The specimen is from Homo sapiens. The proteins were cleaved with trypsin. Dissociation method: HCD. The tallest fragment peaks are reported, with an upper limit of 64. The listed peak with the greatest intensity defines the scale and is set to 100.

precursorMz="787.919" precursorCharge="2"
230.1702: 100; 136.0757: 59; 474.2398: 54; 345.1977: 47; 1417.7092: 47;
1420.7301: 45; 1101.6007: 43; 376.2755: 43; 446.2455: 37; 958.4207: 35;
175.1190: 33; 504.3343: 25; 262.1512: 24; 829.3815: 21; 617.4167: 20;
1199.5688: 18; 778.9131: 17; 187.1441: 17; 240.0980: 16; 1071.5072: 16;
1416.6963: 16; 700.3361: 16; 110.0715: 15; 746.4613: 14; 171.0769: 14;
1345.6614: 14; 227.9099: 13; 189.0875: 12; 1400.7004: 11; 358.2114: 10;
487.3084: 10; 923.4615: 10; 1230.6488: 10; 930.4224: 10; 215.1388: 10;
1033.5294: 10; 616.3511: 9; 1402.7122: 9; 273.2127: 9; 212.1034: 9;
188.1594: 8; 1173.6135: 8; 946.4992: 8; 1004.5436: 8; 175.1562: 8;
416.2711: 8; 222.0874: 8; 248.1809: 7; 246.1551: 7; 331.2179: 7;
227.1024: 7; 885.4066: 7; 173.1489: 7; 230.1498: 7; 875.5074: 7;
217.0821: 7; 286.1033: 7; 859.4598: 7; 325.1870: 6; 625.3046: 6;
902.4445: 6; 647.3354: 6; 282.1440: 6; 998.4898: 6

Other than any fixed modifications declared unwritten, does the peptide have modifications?
Yes: a TMT 6/10/11-plex tag on the N-terminus and a TMT 6/10/11-plex tag on K9.

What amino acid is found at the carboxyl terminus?
The residue is lysine (K).

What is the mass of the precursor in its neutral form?
1573.823 Da, where the mass equals 2 times (m/z − 1.00728).

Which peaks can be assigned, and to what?
y1 +K[+229.1629] at 376.28 | y2 +Q at 504.33 | y3 +L at 617.42 | y4 +E at 746.46 | y5 +E at 875.51 | y6 +E at 1004.54 | y7 +P at 1101.60 | y8 +E at 1230.65 | b1 +[+229.1629]-D at 345.20 | b2 +E at 474.24 | b4 +PE at 700.34 | b5 +E at 829.38 | b6 +E at 958.42 | b7 +L at 1071.51 | b8 +Q at 1199.57 | y2-NH3 at 487.31 | a2 at 446.25 | a6 at 930.42 | precursor-H2O(2+) at 778.91 | cleaved tag at 230.17

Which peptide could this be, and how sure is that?
[+229.1629]-DEPEEELQK[+229.1629] 99%

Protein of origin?
Treacle protein (TCOF1, Q13428), residues 1415 to 1423.

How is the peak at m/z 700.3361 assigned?
mz=700.3361; ion=b4; description=the first 4 residues (DEPE), charge 1+

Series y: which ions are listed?
y1, y2, y3, y4, y5, y6, y7 and y8.